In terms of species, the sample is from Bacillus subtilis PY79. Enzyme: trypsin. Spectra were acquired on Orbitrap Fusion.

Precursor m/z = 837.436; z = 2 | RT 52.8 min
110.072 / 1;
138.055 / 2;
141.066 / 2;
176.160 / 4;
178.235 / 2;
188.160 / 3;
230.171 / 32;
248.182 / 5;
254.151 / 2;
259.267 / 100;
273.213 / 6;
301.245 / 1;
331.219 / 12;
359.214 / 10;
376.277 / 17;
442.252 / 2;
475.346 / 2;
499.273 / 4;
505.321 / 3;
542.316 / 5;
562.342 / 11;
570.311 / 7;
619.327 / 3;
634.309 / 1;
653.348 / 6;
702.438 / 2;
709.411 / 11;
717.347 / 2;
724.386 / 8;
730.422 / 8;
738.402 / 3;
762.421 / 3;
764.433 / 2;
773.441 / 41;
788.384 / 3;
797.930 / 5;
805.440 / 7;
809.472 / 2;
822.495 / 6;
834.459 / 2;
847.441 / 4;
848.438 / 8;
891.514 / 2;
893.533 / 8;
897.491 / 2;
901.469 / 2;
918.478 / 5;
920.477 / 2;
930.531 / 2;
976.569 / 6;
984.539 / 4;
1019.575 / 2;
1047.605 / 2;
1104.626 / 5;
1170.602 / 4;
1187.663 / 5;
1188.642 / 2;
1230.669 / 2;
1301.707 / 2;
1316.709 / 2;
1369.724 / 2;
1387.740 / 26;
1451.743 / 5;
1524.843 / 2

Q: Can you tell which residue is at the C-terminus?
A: Lysine, symbol K.

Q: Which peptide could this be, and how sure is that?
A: [TMT6plex]-EM[Oxidation]GAM[Oxidation]ALFGEK[TMT6plex]
ID confidence: very strong, 99%

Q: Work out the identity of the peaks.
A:
  230.17 whole tag
  331.22 a1
  359.21 b1
  376.28 y1
  442.25 b2-CH4SO
  499.27 b3-CH4SO
  505.32 y2
  562.34 y3
  570.31 b4-CH4SO
  634.31 b4
  709.41 y4
  717.35 b5-CH4SO
  788.38 b6-CH4SO
  805.44 precursor-CH4SO++
  822.50 y5
  893.53 y6
  901.47 b7-CH4SO
  976.57 y7-CH4SO
  1047.61 y8-CH4SO
  1104.63 y9-CH4SO

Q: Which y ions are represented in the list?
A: y1, y2, y3, y4, y5 and y6.

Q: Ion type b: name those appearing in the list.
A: b1 and b4.

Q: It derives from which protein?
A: Alanine--tRNA ligase (alaS, O34526), residues 640 to 650.